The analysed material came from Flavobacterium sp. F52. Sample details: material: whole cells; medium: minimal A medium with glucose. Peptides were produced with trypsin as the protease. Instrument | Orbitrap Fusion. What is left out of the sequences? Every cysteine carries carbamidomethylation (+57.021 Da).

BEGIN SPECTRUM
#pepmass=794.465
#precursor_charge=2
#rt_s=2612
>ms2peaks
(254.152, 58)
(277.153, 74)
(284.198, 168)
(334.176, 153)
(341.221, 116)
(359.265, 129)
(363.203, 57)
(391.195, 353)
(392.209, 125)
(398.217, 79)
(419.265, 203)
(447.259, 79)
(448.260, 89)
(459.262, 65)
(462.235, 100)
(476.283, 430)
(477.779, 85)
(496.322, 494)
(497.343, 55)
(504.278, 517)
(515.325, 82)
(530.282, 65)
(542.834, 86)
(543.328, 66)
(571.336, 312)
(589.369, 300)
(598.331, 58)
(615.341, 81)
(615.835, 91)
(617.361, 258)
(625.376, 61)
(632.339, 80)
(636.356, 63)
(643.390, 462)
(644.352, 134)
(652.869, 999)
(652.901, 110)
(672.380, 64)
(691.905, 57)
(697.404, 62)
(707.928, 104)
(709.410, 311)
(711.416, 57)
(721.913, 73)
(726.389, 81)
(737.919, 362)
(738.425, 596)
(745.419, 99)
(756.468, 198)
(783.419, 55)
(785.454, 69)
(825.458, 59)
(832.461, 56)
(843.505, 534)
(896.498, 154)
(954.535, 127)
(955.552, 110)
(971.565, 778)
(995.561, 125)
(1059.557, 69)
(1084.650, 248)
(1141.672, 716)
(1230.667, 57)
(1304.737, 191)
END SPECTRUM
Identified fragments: y3+ +LVK at 359.27; y4+ +H at 496.32; y5+ +F at 643.39; y6+ +L at 756.47; y7+ +S at 843.51; y8+ +Q at 971.57; y9+ +I at 1084.65; y9++ at 542.83; y10+ +G at 1141.67; y10++ at 571.34; y11+ +Y at 1304.74; y11++ at 652.87; y12++ +I at 709.41; y13++ +G at 737.92; b3+ +IGI at 284.20; b4+ +Y at 447.26; b5+ +G at 504.28; b6+ +I at 617.36; b7+ +Q at 745.42; b8+ +S at 832.46; b11++ +LFH at 615.34; y8-NH3+ at 954.54; y8-NH3++ at 477.78; y11-NH3++ at 644.35; a4+ at 419.27; a5+ at 476.28; a6+ at 589.37; prec-H2O++ at 785.45; IY internal at 277.15; GIY internal at 334.18; GIYG internal at 391.20; LFH internal at 398.22; YGIQ internal at 462.24; y13++ M+1 at 738.43
Putative peptide: IGIYGIQSLFHLVK
Conf.: firm
Mods: none | Molecular formula: C77H122N18O18 | Calculated monoisotopic mass: 1586.9184 Da | Explained intensity: 81% | Bond coverage: 11 of 13 | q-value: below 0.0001 | Neutral mass: 1586.915 Da | Order not fixed by the main ion series: L12-K14